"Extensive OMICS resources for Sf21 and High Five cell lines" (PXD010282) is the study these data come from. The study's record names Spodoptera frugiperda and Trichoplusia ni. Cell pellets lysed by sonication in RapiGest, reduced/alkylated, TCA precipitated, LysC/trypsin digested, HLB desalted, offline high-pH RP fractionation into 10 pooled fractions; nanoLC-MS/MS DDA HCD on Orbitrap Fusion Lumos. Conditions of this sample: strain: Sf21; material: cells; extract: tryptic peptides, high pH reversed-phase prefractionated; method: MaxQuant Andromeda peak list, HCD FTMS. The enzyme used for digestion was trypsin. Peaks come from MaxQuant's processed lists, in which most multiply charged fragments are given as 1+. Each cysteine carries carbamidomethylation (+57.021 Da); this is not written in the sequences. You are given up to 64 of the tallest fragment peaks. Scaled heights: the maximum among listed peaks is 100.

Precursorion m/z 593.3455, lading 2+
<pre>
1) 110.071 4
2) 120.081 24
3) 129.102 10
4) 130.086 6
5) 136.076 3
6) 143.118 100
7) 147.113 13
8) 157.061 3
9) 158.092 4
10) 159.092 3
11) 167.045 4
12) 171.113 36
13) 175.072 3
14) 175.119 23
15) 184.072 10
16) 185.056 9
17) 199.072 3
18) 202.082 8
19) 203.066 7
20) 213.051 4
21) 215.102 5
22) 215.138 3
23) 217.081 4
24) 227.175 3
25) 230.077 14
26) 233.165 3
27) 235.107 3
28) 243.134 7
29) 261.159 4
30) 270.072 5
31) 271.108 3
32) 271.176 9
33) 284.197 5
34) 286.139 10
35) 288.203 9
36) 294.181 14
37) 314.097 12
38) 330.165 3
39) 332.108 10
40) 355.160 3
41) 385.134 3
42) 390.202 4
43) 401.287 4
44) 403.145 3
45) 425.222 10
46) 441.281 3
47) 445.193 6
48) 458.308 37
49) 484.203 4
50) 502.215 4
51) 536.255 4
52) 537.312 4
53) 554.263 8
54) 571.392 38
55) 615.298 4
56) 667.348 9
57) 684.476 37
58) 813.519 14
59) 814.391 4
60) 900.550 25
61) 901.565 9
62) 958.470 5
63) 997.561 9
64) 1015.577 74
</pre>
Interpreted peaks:
* 143.12 = a2
* 1015.58 = y9
* 571.39 = y5
* 684.48 = y6
* 458.31 = y4
* 171.11 = b2
* 900.55 = y8
* 175.12 = y1
* 813.52 = y7
* 314.10 = int(DSE-H2O)
* 286.14 = b3
* 332.11 = int(DSE)
* 997.56 = y9-H2O
* 288.20 = y2
* 185.06 = int(DS-H2O)
* 271.18 = y2-NH3
* 203.07 = int(DS)
* 243.13 = int(EI)
* 445.19 = int(DSEI)
* 284.20 = int(ILG)
* 215.10 = int(VD)
* 217.08 = int(SE)
* 615.30 = b6
* 502.22 = b5
* 484.20 = b5-H2O
* 158.09 = y1-NH3
* 401.29 = y3
* 330.17 = int(SEI)
* 175.07 = int(DS-CO)
* 227.18 = int(IL)
* 199.07 = int(SE-H2O)
* 355.16 = b4-H2O
* 215.14 = int(EI-CO)
* 441.28 = y4-NH3
Possible identities: {"AVDSEILGILR": 0.99}
Molecular formula: C52H92N14O17
Calculated mass: 1184.6765 Da
Intensity explained: 72%
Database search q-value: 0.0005
Protein match: NADH dehydrogenase [ubiquinone] 1 beta subcomplex subunit 10 (LOC118263952, A0A2H1WLI3)
Location: 79-89